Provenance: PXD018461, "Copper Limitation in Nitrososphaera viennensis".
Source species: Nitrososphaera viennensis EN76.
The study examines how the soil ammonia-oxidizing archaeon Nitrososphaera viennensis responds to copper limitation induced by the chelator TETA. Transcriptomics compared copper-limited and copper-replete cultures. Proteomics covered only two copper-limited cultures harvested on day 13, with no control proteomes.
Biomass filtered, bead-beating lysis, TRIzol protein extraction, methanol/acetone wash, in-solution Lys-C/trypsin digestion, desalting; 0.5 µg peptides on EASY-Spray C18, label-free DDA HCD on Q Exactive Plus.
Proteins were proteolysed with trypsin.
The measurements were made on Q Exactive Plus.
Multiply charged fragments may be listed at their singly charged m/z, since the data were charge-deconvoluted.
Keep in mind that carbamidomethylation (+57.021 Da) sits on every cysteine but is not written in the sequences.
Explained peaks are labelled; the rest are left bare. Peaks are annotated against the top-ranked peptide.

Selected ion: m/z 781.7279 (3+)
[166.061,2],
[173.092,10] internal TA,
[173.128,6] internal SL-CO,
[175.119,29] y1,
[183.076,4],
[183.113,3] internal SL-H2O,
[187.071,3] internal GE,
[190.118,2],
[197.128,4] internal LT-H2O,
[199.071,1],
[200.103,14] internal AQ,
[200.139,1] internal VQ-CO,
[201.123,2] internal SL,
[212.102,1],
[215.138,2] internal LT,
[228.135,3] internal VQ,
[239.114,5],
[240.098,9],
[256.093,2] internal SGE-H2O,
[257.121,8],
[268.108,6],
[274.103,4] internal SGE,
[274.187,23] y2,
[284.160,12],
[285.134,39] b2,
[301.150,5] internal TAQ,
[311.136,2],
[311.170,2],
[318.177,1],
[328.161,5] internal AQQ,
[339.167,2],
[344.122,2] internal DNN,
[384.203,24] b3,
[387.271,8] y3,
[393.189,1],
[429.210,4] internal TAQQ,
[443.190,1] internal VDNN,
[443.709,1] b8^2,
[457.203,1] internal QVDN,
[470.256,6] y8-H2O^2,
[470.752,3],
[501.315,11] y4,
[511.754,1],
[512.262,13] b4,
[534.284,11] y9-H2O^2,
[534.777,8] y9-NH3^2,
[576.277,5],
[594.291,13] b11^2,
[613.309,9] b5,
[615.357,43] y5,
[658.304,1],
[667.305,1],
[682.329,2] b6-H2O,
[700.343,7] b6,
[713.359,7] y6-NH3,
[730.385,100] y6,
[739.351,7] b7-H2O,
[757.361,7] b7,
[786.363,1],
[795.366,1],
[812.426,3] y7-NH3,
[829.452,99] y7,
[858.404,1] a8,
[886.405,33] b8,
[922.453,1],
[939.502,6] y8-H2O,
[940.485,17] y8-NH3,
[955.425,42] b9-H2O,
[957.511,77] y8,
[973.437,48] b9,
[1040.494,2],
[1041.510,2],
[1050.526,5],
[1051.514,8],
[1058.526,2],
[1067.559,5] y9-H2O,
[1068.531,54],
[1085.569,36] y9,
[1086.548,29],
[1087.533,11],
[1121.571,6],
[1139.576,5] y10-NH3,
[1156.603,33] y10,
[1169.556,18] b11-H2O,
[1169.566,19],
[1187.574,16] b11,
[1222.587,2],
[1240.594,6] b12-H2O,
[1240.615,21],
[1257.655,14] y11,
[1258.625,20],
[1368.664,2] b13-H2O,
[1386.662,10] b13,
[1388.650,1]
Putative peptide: FHVQTSGESLTAQQVDNNIVR - high
Modified residues: none; Calculated monoisotopic mass: 2342.1615 Da; Mass error: +0.2 ppm; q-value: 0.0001; Protein match: Methylmalonyl-CoA mutase, large subunit (mut, A0A060HUM7); Protein positions: 304-324; Observed mass: 2342.162 Da